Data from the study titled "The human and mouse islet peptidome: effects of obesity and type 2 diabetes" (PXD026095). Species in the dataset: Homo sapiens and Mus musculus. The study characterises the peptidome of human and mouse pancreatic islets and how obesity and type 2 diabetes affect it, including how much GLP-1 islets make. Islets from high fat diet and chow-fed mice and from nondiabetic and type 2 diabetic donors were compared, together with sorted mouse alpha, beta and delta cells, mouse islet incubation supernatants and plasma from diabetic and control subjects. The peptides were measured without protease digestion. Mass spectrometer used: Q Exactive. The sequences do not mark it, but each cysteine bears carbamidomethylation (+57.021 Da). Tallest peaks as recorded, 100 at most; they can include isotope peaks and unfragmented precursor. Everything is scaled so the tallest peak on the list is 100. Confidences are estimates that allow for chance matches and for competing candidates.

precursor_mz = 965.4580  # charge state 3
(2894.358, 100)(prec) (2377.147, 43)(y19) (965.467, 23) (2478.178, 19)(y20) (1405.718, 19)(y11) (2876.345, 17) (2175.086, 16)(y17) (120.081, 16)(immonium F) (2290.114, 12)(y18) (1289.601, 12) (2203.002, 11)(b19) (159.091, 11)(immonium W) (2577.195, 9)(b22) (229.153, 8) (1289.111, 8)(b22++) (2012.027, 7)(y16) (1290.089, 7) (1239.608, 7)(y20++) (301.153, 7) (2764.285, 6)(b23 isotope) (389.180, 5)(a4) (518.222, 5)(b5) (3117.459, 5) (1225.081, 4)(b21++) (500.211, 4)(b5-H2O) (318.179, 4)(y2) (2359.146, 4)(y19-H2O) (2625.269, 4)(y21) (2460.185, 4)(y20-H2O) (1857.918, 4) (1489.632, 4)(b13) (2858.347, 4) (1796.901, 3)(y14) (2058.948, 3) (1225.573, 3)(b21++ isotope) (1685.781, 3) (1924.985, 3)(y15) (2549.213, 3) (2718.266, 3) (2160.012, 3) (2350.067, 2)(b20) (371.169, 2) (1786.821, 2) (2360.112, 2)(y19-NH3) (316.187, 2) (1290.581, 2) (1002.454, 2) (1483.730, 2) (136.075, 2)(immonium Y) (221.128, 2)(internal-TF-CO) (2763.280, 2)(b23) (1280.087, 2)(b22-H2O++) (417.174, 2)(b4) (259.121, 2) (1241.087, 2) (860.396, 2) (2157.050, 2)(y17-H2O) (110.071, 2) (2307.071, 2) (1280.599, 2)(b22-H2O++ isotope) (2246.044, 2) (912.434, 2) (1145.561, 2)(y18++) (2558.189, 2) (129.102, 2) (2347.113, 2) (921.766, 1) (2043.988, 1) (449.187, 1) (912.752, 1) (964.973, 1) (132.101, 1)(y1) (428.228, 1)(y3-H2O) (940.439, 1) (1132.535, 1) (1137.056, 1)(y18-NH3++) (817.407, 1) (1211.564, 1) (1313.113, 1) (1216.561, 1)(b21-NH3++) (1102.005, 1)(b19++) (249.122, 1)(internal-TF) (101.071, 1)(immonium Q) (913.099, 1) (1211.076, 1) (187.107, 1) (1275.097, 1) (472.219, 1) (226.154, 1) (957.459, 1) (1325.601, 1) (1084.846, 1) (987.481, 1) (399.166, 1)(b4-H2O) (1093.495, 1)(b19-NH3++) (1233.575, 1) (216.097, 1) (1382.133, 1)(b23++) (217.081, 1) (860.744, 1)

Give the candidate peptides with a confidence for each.
[Gln->pyro-Glu]-QGTFTSDYSKYLDSRRAQDFVQWL 0.90

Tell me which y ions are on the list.
y1, y2, y11, y14, y15, y16, y17, y18, y19, y20 and y21.

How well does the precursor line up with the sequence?
Compared with the calculated m/z (965.4630), the error amounts to -5.2 ppm.

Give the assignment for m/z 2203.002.
m/z 2203.002 = b19; the first 19 residues (QGTFTSDYSKYLDSRRAQD), charge 1+.

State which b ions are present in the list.
b4, b5, b13, b19, b20, b21, b22 and b23.